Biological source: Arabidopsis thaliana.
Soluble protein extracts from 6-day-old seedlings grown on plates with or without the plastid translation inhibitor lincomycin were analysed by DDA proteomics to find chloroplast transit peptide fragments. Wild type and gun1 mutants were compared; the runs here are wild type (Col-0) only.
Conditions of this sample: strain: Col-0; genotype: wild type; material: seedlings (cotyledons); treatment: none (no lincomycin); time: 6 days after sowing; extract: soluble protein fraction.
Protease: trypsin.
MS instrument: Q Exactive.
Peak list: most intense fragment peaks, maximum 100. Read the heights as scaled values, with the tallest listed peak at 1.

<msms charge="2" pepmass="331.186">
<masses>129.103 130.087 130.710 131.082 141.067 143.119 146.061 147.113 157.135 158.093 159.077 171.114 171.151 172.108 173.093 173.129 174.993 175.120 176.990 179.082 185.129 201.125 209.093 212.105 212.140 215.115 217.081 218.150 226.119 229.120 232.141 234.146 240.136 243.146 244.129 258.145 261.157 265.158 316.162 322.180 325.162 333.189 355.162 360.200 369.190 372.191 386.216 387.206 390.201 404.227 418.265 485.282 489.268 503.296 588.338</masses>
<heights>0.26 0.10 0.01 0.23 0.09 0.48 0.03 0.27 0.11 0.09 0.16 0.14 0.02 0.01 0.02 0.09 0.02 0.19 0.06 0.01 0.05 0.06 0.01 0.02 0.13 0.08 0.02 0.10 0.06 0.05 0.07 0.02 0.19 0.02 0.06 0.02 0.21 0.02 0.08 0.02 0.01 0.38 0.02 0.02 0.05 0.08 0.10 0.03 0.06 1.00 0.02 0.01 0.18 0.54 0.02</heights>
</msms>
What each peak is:
y1 +R: 175.12
y2 +G: 232.14
y3 +T: 333.19
y4 +A: 404.23
y5 +V: 503.30
b2 +GT: 159.08
b3 +V: 258.15
y1-NH3: 158.09
y2-NH3: 215.12
y3-NH3: 316.16
y4-H2O: 386.22
y5-H2O: 485.28
y5-H2O^2: 243.15
b2-H2O: 141.07
b3-H2O: 240.14
a2: 131.08
precursor-H2O^2: 322.18
int(VA-CO): 143.12
int(VA): 171.11
int(AT): 173.09
int(TV-CO): 173.13
int(TV): 201.13
Candidate peptides: {"GTVATGR": "98%"}
Modifications: none
Monoisotopic mass: 660.3555 Da
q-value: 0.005
Observed mass: 660.357 Da
Order taken from the database: G1-T2